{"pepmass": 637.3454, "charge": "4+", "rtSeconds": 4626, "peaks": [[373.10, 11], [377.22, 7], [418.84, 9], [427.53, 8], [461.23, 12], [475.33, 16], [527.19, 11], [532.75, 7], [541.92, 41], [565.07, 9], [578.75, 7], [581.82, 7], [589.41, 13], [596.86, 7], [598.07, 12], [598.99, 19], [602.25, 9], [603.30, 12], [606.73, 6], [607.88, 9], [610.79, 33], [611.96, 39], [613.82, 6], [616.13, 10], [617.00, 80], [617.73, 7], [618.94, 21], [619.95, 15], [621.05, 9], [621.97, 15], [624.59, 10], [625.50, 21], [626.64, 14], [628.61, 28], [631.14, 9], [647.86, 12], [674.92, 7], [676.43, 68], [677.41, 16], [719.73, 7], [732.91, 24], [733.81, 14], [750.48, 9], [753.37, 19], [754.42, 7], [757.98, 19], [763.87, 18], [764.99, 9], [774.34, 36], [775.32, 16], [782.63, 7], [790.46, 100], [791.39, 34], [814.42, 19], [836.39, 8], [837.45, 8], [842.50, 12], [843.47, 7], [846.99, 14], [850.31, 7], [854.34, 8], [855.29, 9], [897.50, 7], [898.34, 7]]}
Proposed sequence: [Carbamidomethyl]-SIRLPETIDLGALYLSMKDPEK [0.55]
Peak assignments: [(373.10, "y3"), (647.86, "y11²⁺"), (676.43, "y12²⁺"), (732.91, "y13²⁺"), (790.46, "y14²⁺"), (846.99, "y15²⁺"), (897.50, "y16²⁺"), (527.19, "b4"), (753.37, "b6"), (377.22, "b6²⁺"), (854.34, "b7"), (541.92, "b9²⁺"), (754.42, "b6 iso1")]

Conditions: Digestion: trypsin. The fragments were produced by CID. Fragment tolerance: 0.5 m/z.